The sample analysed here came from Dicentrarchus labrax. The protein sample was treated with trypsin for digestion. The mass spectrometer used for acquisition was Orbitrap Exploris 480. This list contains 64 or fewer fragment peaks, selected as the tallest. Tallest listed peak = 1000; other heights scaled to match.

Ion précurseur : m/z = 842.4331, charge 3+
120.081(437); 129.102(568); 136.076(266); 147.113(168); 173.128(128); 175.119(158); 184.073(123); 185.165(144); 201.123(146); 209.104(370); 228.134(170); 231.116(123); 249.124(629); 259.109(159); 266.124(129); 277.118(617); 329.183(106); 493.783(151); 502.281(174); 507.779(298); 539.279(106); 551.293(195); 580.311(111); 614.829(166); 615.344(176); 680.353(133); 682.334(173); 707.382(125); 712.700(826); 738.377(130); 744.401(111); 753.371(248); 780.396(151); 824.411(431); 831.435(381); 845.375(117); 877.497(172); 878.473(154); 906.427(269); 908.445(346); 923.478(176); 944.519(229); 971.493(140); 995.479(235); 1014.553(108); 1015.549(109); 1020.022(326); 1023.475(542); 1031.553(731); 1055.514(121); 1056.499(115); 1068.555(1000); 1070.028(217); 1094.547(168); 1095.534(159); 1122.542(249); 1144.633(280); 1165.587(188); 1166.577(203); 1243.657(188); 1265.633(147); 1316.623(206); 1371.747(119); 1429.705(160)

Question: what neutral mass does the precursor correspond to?
2524.277 Da [(m/z − 1.00728) × 3].

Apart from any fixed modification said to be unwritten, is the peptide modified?
No, there is none to report.

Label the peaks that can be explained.
y(1) +R (175.119), y(4) +EYL (580.311), y(6) +AE (780.396), y(8) +GA (908.445), y(9) +D (1023.475), y(10) +V (1122.542), y(12) +GH (1316.623), y(13) +L (1429.705), y(17) 2+ (971.493), y(18) 2+ +P (1020.022), y(19) 2+ +P (1068.555), y(19) 3+ (712.700), b(2) +EF (277.118), b(2)-H2O (259.109), a(2) (249.124), Imm-F (120.081), Imm-Y (136.076)

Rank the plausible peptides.
- EFIPPWLNVLGHVDGAAEEYLR 0.99
Looks chimeric with: EADAMAVDGGQVYTAGK (2+), giving y(1) (147.113), y(5) (539.279), y(10) (995.479), y(11) (1094.547), y(12) (1165.587)